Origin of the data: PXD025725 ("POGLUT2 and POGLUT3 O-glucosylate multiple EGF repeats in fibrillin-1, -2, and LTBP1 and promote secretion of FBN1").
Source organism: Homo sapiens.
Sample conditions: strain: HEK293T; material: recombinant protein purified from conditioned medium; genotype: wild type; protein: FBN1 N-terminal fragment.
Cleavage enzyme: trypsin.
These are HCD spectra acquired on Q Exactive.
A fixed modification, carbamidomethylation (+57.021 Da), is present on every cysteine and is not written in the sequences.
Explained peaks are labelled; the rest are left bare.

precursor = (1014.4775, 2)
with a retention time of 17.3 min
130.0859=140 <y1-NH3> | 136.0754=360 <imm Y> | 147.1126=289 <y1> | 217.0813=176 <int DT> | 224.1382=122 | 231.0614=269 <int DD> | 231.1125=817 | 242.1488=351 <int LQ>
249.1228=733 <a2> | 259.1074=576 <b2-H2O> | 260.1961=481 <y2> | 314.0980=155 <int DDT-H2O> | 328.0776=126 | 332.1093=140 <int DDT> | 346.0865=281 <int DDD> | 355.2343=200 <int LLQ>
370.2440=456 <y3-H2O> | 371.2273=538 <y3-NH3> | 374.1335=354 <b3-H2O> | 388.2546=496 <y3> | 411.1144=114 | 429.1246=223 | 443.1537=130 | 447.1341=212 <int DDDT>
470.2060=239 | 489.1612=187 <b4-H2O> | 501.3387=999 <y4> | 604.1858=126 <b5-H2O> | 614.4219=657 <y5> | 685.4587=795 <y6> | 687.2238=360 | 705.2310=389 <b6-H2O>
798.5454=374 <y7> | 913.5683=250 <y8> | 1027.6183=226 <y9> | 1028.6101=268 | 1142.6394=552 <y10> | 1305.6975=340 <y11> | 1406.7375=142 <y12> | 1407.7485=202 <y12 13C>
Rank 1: EFDDDTYDNDIALLQLK (0.99)
Calculated monoisotopic mass: 2026.9371 Da; Precursor mass error: +1.6 ppm; Bonds covered: 12 of 16; Taxon: Homo sapiens; Neutral mass: 2026.940 Da